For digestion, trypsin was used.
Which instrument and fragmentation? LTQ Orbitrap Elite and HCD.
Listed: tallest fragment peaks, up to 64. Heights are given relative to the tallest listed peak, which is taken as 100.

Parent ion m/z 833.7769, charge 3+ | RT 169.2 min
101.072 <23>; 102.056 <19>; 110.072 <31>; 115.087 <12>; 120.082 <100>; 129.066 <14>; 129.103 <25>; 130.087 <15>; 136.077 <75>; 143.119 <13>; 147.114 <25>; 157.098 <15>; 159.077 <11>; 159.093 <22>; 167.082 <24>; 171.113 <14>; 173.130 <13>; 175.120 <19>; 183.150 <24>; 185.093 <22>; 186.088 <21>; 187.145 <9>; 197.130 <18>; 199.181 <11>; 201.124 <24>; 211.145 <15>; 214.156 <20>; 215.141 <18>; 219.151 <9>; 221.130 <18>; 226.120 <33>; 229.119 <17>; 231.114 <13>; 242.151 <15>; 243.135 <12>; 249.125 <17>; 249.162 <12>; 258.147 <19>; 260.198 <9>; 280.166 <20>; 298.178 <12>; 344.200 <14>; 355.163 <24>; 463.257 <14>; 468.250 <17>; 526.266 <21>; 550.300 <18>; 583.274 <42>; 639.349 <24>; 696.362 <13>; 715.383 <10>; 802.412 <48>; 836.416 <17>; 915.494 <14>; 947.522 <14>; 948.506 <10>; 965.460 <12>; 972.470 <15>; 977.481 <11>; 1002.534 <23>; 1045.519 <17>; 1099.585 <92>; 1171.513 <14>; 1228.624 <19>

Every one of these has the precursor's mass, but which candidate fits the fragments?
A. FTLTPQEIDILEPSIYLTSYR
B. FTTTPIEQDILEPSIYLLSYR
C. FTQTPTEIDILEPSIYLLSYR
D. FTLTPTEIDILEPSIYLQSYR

Select A (FTLTPQEIDILEPSIYLTSYR).

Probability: 0.99
Fragment ions: 101.072 is imm. Q, 102.056 is imm. E, 120.082 is imm. F, 136.077 is imm. Y, 157.098 is internal PS-CO, 167.082 is internal PS-H2O, 173.130 is internal SI-CO, 175.120 is y1, 185.093 is internal PS, 187.145 is internal TL-CO, 197.130 is internal TL-H2O, 201.124 is internal SI, 215.141 is internal TL, 221.130 is a2, 226.120 is internal PQ, 229.119 is internal ID, 231.114 is b2-H2O, 243.135 is internal EI, 249.125 is b2, 280.166 is internal PSI-H2O, 298.178 is internal PSI, 344.200 is b3-H2O, 355.163 is internal PQE, 463.257 is b4, 468.250 is internal PQEI, 526.266 is y4, 550.300 is y9++, 583.274 is internal PQEID, 639.349 is y5, 696.362 is internal PQEIDI, 802.412 is y6, 915.494 is y7, 1002.534 is y8, 1045.519 is b9, 1099.585 is y9, 1228.624 is y10